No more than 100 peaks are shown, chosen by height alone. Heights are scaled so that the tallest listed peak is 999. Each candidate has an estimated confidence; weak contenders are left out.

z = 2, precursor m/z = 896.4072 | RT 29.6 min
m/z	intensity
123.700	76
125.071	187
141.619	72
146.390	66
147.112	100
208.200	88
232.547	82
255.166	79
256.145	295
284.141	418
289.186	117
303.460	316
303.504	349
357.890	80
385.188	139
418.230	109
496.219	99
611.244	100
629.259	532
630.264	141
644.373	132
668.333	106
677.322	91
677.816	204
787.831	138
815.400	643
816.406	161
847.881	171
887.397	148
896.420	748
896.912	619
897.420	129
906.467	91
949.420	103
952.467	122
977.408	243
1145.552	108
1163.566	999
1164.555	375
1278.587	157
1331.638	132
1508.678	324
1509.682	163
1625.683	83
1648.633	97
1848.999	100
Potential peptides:
#1 PWTEDPNHPHYEAAK [secure, 99%]
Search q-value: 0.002 | Precursor neutral mass: 1790.800 Da | Order not fixed by the main ion series: P6-N7, P9-Y11
Interpreted peaks:
147.11  y1
256.15  a2
284.14  b2
289.19  y3
385.19  b3
418.23  y4
496.22  b4-H2O
611.24  b5-H2O
629.26  b5
630.26  b5 M+1
787.83  b13++
815.40  y7
816.41  y7 M+1
847.88  y14++
887.40  precursor-H2O++
949.42  a8
952.47  y8
977.41  b8
1145.55  y10-H2O
1163.57  y10
1278.59  y11
1508.68  y13
1509.68  y13 M+1

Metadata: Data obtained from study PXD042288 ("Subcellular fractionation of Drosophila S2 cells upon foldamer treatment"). The sample under study is from Drosophila melanogaster. Experimental condition: material: cultured cells; medium: Schneider's Drosophila medium; time: 48 h. Proteolytic enzyme: trypsin. Data were collected with HCD fragmentation on Q Exactive HF.